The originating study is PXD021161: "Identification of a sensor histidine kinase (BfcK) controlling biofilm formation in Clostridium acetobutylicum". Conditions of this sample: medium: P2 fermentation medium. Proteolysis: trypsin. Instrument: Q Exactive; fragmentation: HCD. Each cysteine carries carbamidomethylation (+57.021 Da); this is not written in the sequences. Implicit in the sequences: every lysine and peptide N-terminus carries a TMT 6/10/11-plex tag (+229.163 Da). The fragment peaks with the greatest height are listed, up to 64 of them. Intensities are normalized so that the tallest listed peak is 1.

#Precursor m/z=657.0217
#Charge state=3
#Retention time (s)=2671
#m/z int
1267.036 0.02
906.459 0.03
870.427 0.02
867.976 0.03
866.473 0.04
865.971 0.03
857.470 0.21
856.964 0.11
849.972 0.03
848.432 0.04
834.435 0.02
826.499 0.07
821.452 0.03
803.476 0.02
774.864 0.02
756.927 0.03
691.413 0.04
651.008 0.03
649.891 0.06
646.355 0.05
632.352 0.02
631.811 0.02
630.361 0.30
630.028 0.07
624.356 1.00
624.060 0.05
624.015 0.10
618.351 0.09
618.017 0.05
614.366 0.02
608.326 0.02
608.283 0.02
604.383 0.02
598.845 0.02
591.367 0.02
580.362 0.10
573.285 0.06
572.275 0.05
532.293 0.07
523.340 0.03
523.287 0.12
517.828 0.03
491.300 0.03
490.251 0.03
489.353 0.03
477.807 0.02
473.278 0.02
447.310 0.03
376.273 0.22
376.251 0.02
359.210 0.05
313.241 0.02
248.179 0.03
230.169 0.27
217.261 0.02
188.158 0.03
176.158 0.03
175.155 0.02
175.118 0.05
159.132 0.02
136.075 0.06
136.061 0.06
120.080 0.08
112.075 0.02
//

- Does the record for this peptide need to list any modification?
  Yes, the peptide has phosphorylation on T3.

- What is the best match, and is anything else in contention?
    EMT[Phospho]KDFVGFK: 99%

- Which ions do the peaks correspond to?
  624.36 is precursor-H3PO4+++ | 230.17 is whole tag | 376.27 is y1+ | 523.29 is b5-H3PO4++ | 580.36 is y3+ | 120.08 is imm(F) | 826.50 is y5+ | 573.29 is b3-H3PO4+ | 649.89 is y7++ | 359.21 is b1+ | 646.36 is b7-H3PO4++ | 572.28 is b5++ | 691.41 is y8-H3PO4++ | 490.25 is b2+ | 756.93 is y9-H3PO4++ | 523.34 is y2+ | 651.01 is precursor-H2O+++

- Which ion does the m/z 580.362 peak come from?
  The ion at m/z 580.362 is y3+, corresponding to the last 3 residues (GFK), charge 1+.

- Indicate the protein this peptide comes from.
  Membrane associated methyl-accepting chemotaxis protein (CA_C3243, Q97E73), residues 288 to 297.